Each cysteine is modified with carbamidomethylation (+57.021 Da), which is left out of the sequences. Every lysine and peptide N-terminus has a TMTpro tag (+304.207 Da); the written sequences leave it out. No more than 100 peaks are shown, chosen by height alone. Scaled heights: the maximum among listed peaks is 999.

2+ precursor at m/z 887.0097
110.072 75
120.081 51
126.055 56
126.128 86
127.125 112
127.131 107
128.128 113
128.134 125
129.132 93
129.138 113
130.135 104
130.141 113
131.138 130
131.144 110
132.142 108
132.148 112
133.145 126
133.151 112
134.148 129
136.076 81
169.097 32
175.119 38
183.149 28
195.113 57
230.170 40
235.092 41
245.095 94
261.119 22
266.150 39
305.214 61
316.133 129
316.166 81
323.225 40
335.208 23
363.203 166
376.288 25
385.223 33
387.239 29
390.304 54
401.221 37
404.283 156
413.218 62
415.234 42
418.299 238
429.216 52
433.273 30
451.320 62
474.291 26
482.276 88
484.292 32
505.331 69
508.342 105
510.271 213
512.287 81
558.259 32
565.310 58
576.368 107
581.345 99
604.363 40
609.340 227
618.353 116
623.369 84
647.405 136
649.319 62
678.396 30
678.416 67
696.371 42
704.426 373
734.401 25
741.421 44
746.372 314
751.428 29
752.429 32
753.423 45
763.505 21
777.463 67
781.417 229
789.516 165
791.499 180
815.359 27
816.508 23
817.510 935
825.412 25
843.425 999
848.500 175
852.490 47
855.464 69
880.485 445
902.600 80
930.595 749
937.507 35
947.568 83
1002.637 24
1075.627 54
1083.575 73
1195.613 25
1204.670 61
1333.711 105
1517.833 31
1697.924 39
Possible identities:
#1 VTAAGLIPPPAFVSE	99%
Mods: only the fixed ones | Calculated mass: 1772.0045 Da | Error: +0.2 ppm | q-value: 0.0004 | From protein: NADH dehydrogenase [ubiquinone] 1 alpha subcomplex assembly factor 3 (NDUFAF3, A0A9F5IRL0) | Position in protein: 160-174 | Precursor neutral mass: 1772.005 Da | Residues the ladder does not order: P10-V13, S14-E15
Fragment matches: 120.081 Imm-F; 126.128 reporter ion; 127.125 reporter ion; 127.131 reporter ion; 128.128 reporter ion; 128.134 reporter ion; 129.132 reporter ion; 129.138 reporter ion; 130.135 reporter ion; 130.141 reporter ion; 131.138 reporter ion; 131.144 reporter ion; 132.142 reporter ion; 132.148 reporter ion; 133.145 reporter ion; 133.151 reporter ion; 134.148 reporter ion; 169.097 PA internal; 195.113 PP internal; 235.092 y2+; 266.150 PPA internal; 305.214 cleaved tag; 316.166 PAF internal; 363.203 PPPA internal; 376.288 a1+; 404.283 b1+; 413.218 PPAF internal; 415.234 PAFV internal; 505.331 b2+; 510.271 PPPAF internal; 512.287 PPAFV internal; 576.368 b3+; 609.340 PPPAFV internal; 647.405 b4+; 649.319 y6+; 704.426 b5+; 746.372 y7+; 789.516 a6+; 817.510 b6+; 825.412 y8-H2O+; 843.425 y8+; 902.600 a7+; 930.595 b7+

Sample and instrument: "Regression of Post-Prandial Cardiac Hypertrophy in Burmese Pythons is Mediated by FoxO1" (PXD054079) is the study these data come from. Species of origin: Python bivittatus. The digesting enzyme was trypsin. Instrument used: Q Exactive HF-X. These are deconvoluted peaks, so an ion of higher charge, the precursor included, can appear at its 1+ m/z.